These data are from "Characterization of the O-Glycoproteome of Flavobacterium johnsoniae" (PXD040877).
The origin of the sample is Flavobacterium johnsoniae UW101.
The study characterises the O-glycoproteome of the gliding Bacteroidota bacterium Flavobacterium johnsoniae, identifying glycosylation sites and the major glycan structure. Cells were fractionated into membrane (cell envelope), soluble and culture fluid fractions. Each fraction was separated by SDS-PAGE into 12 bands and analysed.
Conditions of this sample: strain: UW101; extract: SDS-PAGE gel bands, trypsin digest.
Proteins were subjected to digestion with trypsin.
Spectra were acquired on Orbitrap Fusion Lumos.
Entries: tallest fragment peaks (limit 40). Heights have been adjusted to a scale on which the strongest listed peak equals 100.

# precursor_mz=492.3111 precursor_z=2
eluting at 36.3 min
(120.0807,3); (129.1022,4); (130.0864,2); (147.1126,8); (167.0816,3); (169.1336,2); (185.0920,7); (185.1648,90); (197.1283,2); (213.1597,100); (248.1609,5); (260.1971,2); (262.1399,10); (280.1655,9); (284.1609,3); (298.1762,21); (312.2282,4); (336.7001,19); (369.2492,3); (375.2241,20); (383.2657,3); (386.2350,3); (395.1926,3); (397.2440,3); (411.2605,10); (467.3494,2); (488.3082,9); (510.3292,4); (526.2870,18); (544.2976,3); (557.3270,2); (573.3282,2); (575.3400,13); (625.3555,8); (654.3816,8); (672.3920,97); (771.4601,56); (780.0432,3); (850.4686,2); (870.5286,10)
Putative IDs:
#1 IVVPSILDK | 99%
Elemental formula: C46H82N10O13
Precursor error: +1.4 ppm
Matched intensity: 92%
Bonds covered: 8 of 8
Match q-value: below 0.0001
From protein: Lipoprotein with Yx(FWY)xxD motif (Fjoh_0163, A5FNL6)
Residues: 236-244
Organism: Flavobacterium johnsoniae
Neutral mass: 982.608 Da
Ion assignments: y1-H2O 129.10; y1-NH3 130.09; y1 147.11; int. PS-H2O 167.08; int. VP-CO 169.13; int. PS 185.09; a2 185.16; int. VP 197.13; b2 213.16; y2 262.14; int. PSI-H2O 280.17; int. VPS 284.16; int. PSI 298.18; b3 312.23; y6^2 336.70; y3 375.22; y7^2 386.24; int. VPSI 397.24; int. PSIL 411.26; y4 488.31; int. PSILD 526.29; y5-H2O 557.33; y5 575.34; y6-H2O 654.38; y6 672.39; y7 771.46; y8 870.53